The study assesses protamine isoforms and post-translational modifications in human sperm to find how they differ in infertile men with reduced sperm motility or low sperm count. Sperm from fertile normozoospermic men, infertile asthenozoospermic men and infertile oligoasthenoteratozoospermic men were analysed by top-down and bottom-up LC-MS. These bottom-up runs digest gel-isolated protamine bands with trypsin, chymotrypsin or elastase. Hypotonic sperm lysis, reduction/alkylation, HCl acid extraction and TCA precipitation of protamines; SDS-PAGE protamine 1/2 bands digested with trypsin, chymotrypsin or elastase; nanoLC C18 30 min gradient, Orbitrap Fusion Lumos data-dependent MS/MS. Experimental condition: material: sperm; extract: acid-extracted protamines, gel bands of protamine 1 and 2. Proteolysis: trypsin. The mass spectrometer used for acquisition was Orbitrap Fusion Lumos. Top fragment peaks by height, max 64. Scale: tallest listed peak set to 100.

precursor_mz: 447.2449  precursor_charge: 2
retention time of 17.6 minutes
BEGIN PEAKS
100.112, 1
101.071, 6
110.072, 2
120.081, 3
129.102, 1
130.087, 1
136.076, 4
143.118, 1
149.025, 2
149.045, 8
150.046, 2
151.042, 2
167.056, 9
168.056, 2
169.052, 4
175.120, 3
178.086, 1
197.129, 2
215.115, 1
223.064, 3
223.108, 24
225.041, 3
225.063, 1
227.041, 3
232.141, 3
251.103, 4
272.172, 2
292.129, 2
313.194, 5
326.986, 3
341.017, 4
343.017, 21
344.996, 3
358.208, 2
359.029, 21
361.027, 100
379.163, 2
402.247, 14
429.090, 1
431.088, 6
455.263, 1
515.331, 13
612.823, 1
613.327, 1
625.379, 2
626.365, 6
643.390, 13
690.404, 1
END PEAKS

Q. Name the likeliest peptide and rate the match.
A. SYQLGIGR (prob. 0.98)

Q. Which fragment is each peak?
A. y1 175.120, y2 232.141, y4 402.247, y5 515.331, y6 643.390, b2 251.103, b3 379.163, y2-NH3 215.115, y6-NH3 626.365, a2 223.108, imm(Q) 101.071, imm(Y) 136.076